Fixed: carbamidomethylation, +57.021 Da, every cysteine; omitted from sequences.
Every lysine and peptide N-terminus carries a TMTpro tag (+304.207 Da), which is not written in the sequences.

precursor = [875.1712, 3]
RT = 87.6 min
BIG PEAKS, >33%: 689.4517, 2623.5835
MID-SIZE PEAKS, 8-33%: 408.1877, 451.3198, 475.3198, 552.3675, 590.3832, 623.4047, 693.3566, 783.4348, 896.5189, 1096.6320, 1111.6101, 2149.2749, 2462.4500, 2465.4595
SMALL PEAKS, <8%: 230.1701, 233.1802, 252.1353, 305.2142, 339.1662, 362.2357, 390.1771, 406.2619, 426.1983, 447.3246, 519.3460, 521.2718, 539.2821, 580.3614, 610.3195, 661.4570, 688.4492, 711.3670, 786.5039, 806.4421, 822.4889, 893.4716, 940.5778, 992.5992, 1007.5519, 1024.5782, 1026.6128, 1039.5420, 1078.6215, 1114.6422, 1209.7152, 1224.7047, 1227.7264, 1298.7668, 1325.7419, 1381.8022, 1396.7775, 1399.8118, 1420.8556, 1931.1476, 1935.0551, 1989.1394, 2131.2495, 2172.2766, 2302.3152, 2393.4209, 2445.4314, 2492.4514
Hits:
- TLAVPPGSSIATLSQLCATK | 0.99
Chemical formula: C103[13C]14H201N25[15N]4O35S | Calculated mass: 2622.4912 Da | Precursor mass error: +0.2 ppm | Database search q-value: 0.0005 | Protein: Ras and Rab interactor 1 (Rin1, P97680) | Position in protein: 643-662 | Taxon: Rattus norvegicus | Observed mass: 2622.492 Da | Order not fixed by the main ion series: P6-G7
Annotation: [(451.32, "y1+"), (552.37, "y2+"), (623.40, "y3+"), (783.43, "y4+"), (896.52, "y5+"), (1024.58, "y6+"), (1111.61, "y7+"), (1224.70, "y8+"), (1325.74, "y9+"), (1396.78, "y10+"), (1935.06, "y16+"), (406.26, "b1+"), (519.35, "b2+"), (590.38, "b3+"), (689.45, "b4+"), (786.50, "b5+"), (940.58, "b7+"), (1114.64, "b9+"), (1227.73, "b10+"), (1298.77, "b11+"), (1399.81, "b12+"), (1007.55, "y6-NH3+"), (1096.63, "b9-H2O+"), (1209.72, "b10-H2O+"), (1381.80, "b12-H2O+"), (661.46, "a4+"), (252.14, "int PPG"), (339.17, "int PPGS"), (426.20, "int PPGSS"), (539.28, "int PPGSSI"), (305.21, "whole tag")]
Probably mixed in: GIPPLSLRPANPLGIEIEK/3 at m/z 874.87, with b2+ 475.32, y2+ 580.36, y4+ 822.49, y6+ 992.60, b11+ 1420.86, b18+ 2172.28

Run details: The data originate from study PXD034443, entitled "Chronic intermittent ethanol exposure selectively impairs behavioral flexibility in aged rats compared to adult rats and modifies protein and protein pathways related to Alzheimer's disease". The sample was prepared from Rattus norvegicus. Sample details: material: hippocampus; time: aged (70 weeks old at start); tmt mix: ethanol gavage and water gavage rats; fraction: 5. Peptides were produced with trypsin as the protease. Mass spectrometer: Q Exactive HF.